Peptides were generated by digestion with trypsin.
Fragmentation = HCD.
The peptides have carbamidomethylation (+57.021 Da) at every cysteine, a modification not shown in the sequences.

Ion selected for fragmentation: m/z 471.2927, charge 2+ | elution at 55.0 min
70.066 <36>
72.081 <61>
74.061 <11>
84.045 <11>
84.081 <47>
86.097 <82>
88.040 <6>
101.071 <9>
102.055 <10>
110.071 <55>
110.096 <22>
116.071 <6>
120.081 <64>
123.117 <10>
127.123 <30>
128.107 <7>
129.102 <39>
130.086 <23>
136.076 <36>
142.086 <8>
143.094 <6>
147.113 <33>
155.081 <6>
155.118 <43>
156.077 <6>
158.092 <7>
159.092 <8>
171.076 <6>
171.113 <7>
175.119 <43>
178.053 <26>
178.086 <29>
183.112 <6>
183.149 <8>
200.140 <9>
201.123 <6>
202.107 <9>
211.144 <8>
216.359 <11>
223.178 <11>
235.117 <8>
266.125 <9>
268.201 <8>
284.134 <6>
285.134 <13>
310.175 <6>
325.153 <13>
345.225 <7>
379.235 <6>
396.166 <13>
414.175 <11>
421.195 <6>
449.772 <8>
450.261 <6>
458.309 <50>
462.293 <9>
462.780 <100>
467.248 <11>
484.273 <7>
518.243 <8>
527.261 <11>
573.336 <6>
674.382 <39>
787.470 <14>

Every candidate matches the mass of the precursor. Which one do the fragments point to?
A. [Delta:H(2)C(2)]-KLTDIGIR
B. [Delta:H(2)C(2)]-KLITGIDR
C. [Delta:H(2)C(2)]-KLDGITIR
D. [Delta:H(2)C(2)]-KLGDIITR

[Delta:H(2)C(2)]-KLTDIGIR (A).

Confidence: fairly high, 85%
Labelled peaks: 462.780: prec-NH3++, 86.097: L/I immonium, 458.309: y4, 84.081: K-NH3 immonium, 155.118: b1, 175.119: y1, 674.382: y6, 127.123: a1, 787.470: y7, 467.248: b4-NH3, 74.061: T immonium, 268.201: b2, 484.273: b4, 345.225: y3, 158.092: y1-NH3, 88.040: D immonium, 573.336: y5